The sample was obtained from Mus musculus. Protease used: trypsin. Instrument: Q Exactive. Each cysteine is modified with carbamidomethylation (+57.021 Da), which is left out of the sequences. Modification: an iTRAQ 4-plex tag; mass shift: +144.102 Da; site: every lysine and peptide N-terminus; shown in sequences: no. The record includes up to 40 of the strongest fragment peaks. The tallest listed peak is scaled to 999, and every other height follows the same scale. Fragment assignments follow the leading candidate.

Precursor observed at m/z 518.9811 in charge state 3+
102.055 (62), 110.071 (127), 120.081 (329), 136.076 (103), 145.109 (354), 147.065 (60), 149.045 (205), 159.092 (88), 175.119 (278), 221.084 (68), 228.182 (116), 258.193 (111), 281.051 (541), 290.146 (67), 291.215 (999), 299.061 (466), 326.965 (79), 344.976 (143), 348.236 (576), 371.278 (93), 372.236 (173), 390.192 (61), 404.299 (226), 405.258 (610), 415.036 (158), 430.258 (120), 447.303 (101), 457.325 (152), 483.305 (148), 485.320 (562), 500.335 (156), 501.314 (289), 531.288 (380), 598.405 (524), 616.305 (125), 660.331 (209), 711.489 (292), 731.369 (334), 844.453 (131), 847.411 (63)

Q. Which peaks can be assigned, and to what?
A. 175.12 y1 +R | 290.15 y2 +D | 531.29 y5 +GAI | 660.33 y6 +E | 731.37 y7 +A | 844.45 y8 +I | 258.19 b1 +L | 372.24 b2 +N | 485.32 b3 +I | 598.41 b4 +I | 711.49 b5 +I | 457.33 a3 | 102.06 imm. E | 145.11 cleaved tag

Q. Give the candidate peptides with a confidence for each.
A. LNIIIIAEGAIDR [confident, 99%]